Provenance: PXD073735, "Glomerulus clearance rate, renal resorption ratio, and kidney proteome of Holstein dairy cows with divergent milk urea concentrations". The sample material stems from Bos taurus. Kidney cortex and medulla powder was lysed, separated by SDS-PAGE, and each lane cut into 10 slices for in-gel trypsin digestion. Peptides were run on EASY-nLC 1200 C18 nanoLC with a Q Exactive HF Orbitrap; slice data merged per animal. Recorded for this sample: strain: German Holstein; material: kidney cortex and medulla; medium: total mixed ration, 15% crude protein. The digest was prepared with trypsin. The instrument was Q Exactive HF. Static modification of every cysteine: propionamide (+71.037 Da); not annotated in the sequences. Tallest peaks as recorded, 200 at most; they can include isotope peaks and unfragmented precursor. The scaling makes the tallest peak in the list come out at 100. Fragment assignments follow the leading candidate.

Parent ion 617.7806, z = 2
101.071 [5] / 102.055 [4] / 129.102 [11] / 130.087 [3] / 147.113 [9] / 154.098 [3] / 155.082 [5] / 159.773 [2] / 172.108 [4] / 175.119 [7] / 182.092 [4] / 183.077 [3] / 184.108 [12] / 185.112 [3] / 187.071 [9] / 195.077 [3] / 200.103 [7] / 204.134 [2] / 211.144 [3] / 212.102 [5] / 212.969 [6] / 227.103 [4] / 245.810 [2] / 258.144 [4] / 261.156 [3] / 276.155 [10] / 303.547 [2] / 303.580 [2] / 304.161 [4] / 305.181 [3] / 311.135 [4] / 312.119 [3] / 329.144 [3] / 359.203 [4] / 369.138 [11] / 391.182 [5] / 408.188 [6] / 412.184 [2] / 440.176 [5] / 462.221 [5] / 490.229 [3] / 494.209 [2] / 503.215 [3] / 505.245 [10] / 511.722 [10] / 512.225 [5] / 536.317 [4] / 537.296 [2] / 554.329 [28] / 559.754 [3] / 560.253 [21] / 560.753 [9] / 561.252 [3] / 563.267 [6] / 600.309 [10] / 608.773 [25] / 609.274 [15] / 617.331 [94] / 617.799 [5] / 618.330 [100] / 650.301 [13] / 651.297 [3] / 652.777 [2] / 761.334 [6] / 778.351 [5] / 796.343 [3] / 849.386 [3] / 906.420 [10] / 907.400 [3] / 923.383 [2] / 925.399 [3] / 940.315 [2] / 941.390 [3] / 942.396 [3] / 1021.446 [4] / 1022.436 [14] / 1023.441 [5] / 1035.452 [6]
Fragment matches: 147.113 [y(1)], 276.155 [y(2)], 391.182 [y(3)], 462.221 [y(4)], 563.267 [y(5)], 650.301 [y(6)], 778.351 [y(7)], 849.386 [y(8)], 906.420 [y(9)], 1035.452 [y(10)], 200.103 [b(2)], 329.144 [b(3)], 129.102 [y(1)-H2O], 130.087 [y(1)-NH3], 258.144 [y(2)-H2O], 761.334 [y(7)-NH3], 182.092 [b(2)-H2O], 183.077 [b(2)-NH3], 311.135 [b(3)-H2O], 312.119 [b(3)-NH3], 369.138 [b(4)-NH3], 440.176 [b(5)-NH3], 941.390 [b(10)-H2O], 101.071 [a(1)], 172.108 [a(2)], 608.773 [precursor-H2O++], 187.071 [int(EG)], 102.055 [immonium E], 609.274 [precursor-H2O++ M+1], 942.396 [b(10)-H2O M+1]
Candidates: {"QAEGAQSTADEK": "near certain"}
Elemental formula: C48H79N15O23
Calculated mass: 1233.5473 Da
Precursor mass error: -0.5 ppm
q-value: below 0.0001
Source protein: Phosphatidylinositol-4-phosphate 5-kinase type 1 gamma (PIP5K1C, A0A3Q1MBL1)
Protein positions: 333-344
Protein's organism: Bos taurus
Neutral mass: 1233.547 Da